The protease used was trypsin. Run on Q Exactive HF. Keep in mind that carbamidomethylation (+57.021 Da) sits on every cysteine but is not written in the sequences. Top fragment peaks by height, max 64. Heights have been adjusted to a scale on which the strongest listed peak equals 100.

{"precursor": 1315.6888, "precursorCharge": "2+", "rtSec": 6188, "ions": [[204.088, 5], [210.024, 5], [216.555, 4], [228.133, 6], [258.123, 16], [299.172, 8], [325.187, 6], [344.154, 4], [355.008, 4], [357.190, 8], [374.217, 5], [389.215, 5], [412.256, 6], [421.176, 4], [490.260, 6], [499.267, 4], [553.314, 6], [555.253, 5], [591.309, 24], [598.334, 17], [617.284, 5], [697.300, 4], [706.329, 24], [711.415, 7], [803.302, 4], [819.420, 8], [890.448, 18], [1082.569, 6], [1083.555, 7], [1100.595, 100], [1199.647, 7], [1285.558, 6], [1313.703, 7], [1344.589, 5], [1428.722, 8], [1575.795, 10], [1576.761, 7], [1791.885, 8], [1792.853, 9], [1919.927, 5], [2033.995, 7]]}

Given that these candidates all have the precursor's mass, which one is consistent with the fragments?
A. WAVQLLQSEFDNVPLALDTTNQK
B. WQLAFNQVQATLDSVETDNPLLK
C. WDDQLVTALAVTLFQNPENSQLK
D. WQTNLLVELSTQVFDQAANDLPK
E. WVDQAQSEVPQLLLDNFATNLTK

(A)
Matched b and y ions: 17 for A, 1 for B, 0 for C, 0 for D and 0 for E.

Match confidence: good
Peak identities:
- internal VQ, 228.13
- b2, 258.12
- internal AVQ, 299.17
- internal TNQ, 344.15
- b3, 357.19
- y3, 389.22
- internal AVQL, 412.26
- y4, 490.26
- y5, 591.31
- b5, 598.33
- y6, 706.33
- b6, 711.42
- y7, 819.42
- y8, 890.45
- y10-H2O, 1082.57
- y10-NH3, 1083.56
- y10, 1100.60
- y11, 1199.65
- y12, 1313.70
- y13, 1428.72
- y14, 1575.80
- y16, 1791.89
- y17, 1919.93